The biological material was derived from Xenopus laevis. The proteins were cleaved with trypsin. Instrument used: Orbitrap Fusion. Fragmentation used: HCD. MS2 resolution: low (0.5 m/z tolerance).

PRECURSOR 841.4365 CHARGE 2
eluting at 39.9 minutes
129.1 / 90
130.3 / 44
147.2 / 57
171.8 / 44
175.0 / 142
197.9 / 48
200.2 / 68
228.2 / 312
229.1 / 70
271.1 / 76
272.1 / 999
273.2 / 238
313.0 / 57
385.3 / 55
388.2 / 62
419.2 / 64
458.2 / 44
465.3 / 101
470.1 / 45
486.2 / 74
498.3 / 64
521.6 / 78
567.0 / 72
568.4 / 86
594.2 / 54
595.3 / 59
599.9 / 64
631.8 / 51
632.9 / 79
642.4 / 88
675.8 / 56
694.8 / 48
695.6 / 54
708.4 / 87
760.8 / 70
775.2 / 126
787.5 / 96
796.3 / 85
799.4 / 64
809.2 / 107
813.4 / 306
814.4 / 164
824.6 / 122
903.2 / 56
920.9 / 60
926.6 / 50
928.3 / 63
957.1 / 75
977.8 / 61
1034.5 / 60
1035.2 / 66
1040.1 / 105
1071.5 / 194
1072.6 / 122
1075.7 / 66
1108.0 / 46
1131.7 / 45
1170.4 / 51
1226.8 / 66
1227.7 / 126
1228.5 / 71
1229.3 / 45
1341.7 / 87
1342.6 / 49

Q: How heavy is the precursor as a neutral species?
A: In daltons, 1680.858, from (m/z − 1.00728) × 2.

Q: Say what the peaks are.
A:
mz,ion
175.0,y1
200.2,a2
228.2,b2
272.1,y2
486.2,y4
568.4,y5-NH3
594.2,b6-NH3
642.4,y6
708.4,b7-NH3
926.6,b9
1071.5,y10
1072.6,y10 M+1
1227.7,y12
1228.5,y12 M+1
1341.7,y13
1342.6,y13 M+1

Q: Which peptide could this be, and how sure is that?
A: ININGVNNSNGVVDPR
Confidence: confident, 99%

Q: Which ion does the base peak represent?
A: Peak m/z 272.1 -> y2: the last 2 residues (PR), charge 1+.

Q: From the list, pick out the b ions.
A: b2 and b9.